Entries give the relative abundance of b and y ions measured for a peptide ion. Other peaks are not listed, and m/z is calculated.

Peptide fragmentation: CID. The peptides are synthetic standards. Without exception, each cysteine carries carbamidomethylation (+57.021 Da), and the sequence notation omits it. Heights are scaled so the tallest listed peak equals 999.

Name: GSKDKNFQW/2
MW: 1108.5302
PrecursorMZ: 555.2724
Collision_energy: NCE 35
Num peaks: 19
205.097 485 y1
273.156 135 b3
333.156 171 y2
361.685 12 y5^2
388.183 328 b4
389.198 150 b7^2
419.198 51 y6^2
453.227 999 b8^2
480.224 175 y3
483.246 800 y7^2
516.278 398 b5
526.762 453 y8^2
594.267 92 y4
630.321 251 b6
722.362 312 y5
777.389 456 b7
837.389 557 y6
905.448 996 b8
965.484 58 y7

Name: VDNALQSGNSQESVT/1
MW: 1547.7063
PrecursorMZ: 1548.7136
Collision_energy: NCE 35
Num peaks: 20
513.267 13 b5
563.267 5 y5
641.325 37 b6
650.299 6 y6
728.357 31 b7
764.342 3 y7
785.379 21 b8
821.364 39 y8
899.422 171 b9
908.396 191 y9
986.454 96 b10
1036.454 191 y10
1114.512 129 b11
1149.538 97 y11
1220.575 30 y12
1243.555 342 b12
1330.587 168 b13
1334.618 72 y13
1429.655 999 b14
1449.645 10 y14

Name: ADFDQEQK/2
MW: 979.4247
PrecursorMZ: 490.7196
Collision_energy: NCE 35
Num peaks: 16
147.113 56 y1
187.071 191 b2
275.171 80 y2
324.153 5 y5^2
334.140 102 b3
397.688 999 y6^2
404.214 113 y3
449.167 130 b4
455.201 162 y7^2
532.273 199 y4
577.225 96 b5
647.299 431 y5
706.268 110 b6
794.368 697 y6
834.326 189 b7
909.395 34 y7

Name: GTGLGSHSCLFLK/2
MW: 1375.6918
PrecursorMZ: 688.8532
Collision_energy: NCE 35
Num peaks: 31
216.098 15 b3
260.197 161 y2
329.182 29 b4
349.167 10 b8^2
384.210 3 y6^2
386.203 19 b5
407.265 139 y3
429.182 56 b9^2
452.739 43 y7^2
473.235 17 b6
496.255 61 y8^2
520.349 62 y4
524.766 290 y9^2
559.258 81 b11^2
581.308 190 y10^2
609.819 869 y11^2
610.294 869 b7
615.800 71 b12^2
660.342 155 y12^2
680.380 999 y5
697.326 41 b8
767.412 431 y6
857.357 71 b9
904.471 350 y7
970.441 177 b10
991.503 267 y8
1048.524 687 y9
1117.510 397 b11
1161.609 86 y10
1218.630 40 y11
1230.594 369 b12

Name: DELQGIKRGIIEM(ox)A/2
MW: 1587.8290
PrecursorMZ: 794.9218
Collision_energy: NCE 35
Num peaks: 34
237.090 58 y2
245.077 180 b2
358.161 158 b3
366.133 101 y3
403.215 7 y7^2
467.263 11 y8^2
470.764 10 b8^2
479.217 115 y4
486.219 57 b4
499.275 17 b9^2
543.241 183 b5
552.316 117 y10^2
555.817 75 b10^2
592.301 36 y5
612.359 236 b11^2
616.345 109 y11^2
649.323 108 y6
656.325 160 b6
672.887 662 y12^2
676.880 469 b12^2
737.408 999 y13^2
750.398 228 b13^2
784.420 6 b7
805.424 316 y7
933.519 591 y8
940.521 299 b8
997.543 71 b9
1046.603 119 y9
1103.624 587 y10
1110.627 674 b10
1223.711 667 b11
1231.683 105 y11
1344.767 21 y12
1352.753 160 b12

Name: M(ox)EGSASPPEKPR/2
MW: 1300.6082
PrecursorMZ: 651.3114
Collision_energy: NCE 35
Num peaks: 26
272.172 93 y2
277.085 48 b2
334.107 57 b3
362.211 29 y6^2
400.267 128 y3
405.727 7 y7^2
421.139 49 b4
441.246 12 y8^2
484.762 9 y9^2
492.176 32 b5
513.272 211 y10^2
529.309 12 y4
577.794 15 y11^2
579.208 86 b6
626.362 98 y5
676.261 7 b7
723.415 999 y6
773.313 3 b8
810.447 400 y7
881.484 145 y8
902.356 51 b9
968.516 71 y9
1025.537 127 y10
1030.451 26 b10
1127.504 4 b11
1154.580 6 y11

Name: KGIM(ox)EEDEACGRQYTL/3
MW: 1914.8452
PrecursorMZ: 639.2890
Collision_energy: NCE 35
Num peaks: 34
186.124 1 b2
233.150 50 y2
288.147 1 b5^2
299.208 4 b3
369.201 7 y6^2
396.213 20 y3
410.181 6 b7^2
446.243 10 b4
449.216 39 y7^2
474.703 23 b8^2
484.735 9 y8^2
510.221 56 b9^2
524.271 27 y4
549.256 15 y9^2
575.286 20 b5
606.769 151 y10^2
618.747 39 b11^2
671.291 2 y11^2
680.373 8 y5
696.798 92 b12^2
704.328 11 b6
737.394 66 y6
760.827 199 b13^2
809.330 3 y13^2
819.355 27 b7
842.359 652 b14^2
892.883 999 b15^2
897.425 49 y7
948.398 51 b8
968.462 7 y8
1019.435 59 b9
1097.504 1 y9
1179.466 5 b10
1212.531 1 y10

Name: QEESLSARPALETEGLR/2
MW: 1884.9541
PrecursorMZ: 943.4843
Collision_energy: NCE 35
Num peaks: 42
288.203 6 y2
345.224 297 y3
387.151 17 b3
451.222 20 b8^2
474.183 25 b4
474.267 25 y4
493.269 3 y9^2
535.267 20 b10^2
571.320 51 y10^2
575.315 512 y5
587.267 36 b5
591.809 19 b11^2
606.838 20 y11^2
650.354 47 y12^2
656.331 37 b12^2
674.299 9 b6
704.357 68 y6
745.336 29 b7
750.412 999 y14^2
771.376 29 b14^2
799.886 28 b15^2
814.934 965 y15^2
817.441 97 y7
856.429 31 b16^2
879.455 152 y16^2
888.479 56 y8
901.437 232 b8
985.531 723 y9
998.490 14 b9
1069.527 29 b10
1141.632 26 y10
1182.611 51 b11
1212.670 29 y11
1299.702 23 y12
1311.654 289 b12
1412.702 26 b13
1412.786 26 y13
1499.818 3 y14
1541.744 266 b14
1598.766 8 b15
1628.860 10 y15
1711.850 86 b16

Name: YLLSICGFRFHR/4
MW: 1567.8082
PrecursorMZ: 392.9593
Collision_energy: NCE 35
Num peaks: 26
175.119 14 y1
230.127 5 y3^2
273.817 21 y6^3
277.155 162 b2
308.177 12 y4^2
312.178 4 y2
327.161 371 y7^3
381.712 75 y5^2
393.866 1 y9^3
410.222 891 y6^2
431.561 4 y10^3
459.246 119 y3
469.256 48 y11^3
477.271 155 b4
490.238 999 y7^2
546.780 116 y8^2
555.792 1 b9^2
590.296 175 y9^2
590.355 175 b5
615.347 3 y4
629.326 1 b10^2
646.838 7 y10^2
697.856 1 b11^2
703.380 1 y11^2
750.385 1 b6
807.407 1 b7